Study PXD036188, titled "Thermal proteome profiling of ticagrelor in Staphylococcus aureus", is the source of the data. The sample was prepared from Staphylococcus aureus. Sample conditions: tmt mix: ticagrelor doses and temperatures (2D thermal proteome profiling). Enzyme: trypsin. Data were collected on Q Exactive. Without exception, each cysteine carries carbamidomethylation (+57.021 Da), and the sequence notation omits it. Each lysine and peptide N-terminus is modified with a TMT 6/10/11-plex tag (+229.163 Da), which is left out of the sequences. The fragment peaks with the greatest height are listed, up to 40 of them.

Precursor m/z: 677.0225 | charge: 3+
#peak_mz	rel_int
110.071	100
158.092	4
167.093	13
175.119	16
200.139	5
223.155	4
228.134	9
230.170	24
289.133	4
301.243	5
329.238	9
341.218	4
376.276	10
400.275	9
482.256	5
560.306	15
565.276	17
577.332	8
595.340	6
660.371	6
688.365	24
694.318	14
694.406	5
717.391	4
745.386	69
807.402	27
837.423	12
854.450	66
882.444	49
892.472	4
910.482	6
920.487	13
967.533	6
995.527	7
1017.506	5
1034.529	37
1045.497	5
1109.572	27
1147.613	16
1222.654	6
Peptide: VACQGHINILESATMR
Conf.: near certain
Modified residues: only the fixed ones | Calculated mass: 2028.0448 Da | Mass error: +0.5 ppm | Intensity explained: 88% | Cleavages seen: 12 of 15 | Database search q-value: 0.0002 | Taxon: Staphylococcus aureus | Neutral mass: 2028.046 Da | Order taken from the database: S12-M15
Peak labels: 175.119 = y1, 565.276 = y5, 694.318 = y6, 807.402 = y7, 920.487 = y8, 1034.529 = y9, 1147.613 = y10, 329.238 = b1, 400.275 = b2, 560.306 = b3, 688.365 = b4, 745.386 = b5, 882.444 = b6, 995.527 = b7, 1109.572 = b8, 1222.654 = b9, 158.092 = y1-NH3, 289.133 = y2-NH3, 1017.506 = y9-NH3, 301.243 = a1, 660.371 = a4, 717.391 = a5, 854.450 = a6, 967.533 = a7, 200.139 = int(IN-CO), 228.134 = int(IN), 341.218 = int(INI), 110.071 = Imm-H, 230.170 = whole tag